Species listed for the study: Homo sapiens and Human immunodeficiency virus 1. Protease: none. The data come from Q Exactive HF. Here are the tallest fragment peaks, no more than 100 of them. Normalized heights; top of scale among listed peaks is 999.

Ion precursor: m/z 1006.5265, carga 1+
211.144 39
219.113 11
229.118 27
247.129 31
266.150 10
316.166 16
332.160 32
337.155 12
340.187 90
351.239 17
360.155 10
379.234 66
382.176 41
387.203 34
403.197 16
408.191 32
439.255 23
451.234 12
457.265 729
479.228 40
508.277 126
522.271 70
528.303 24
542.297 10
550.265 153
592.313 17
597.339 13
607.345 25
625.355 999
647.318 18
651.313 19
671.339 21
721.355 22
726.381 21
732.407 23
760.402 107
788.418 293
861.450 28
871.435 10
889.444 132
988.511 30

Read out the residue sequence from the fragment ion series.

For the precursor at m/z 1006.5265 in charge state 1+, the neutral mass is 1005.519 Da.

The y series goes from the C-terminus, and its starting value is water plus a proton (19.018):
y2 247.129: +228.111 = possibly D + L/I, or E + V, or M + P (order not shown)
y4 457.265: +210.136 = possibly L/I + P (order not shown)
y5 528.303: +71.038 = A
y6 625.355: +97.052 = P
y7 788.418: +163.063 = Y
MH+ minus the last y ion: 218.11 = possibly A + F (order not shown)

b series, read from the N-terminus, beginning at a proton (1.007):
b2 219.113: +218.106 = possibly A + F (order not shown)
b3 382.176: +163.063 = Y
b4 479.228: +97.052 = P
b5 550.265: +71.037 = A
b6 647.318: +97.053 = P
b7 760.402: +113.084 = L/I
b8 889.444: +129.042 = E
Last b ion to whole peptide (MH+, less water): 99.07 = V

These singly charged ions give only part of the sequence: [218.106]YPAPLEV. L stands for leucine or isoleucine, which have the same mass.

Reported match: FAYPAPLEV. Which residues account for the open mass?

218.106: FA, 218.106 by calculation
Total: 1005.517 Da calculated, 1005.519 Da from the precursor.

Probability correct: 99%
Assignments:
- 211.144: int(PL)
- 219.113: b2+
- 229.118: y2-H2O+
- 247.129: y2+
- 266.150: int(PAP)
- 332.160: int(AYP)
- 340.187: int(PLE)
- 379.234: int(PAPL)
- 382.176: b3+
- 403.197: int(AYPA)
- 439.255: y4-H2O+
- 451.234: a4+
- 457.265: y4+
- 479.228: b4+
- 508.277: int(PAPLE)
- 522.271: a5+
- 528.303: y5+
- 550.265: b5+
- 607.345: y6-H2O+
- 625.355: y6+
- 647.318: b6+
- 732.407: a7+
- 760.402: b7+
- 788.418: y7+
- 861.450: a8+
- 871.435: b8-H2O+
- 889.444: b8+
- 988.511: parent-H2O+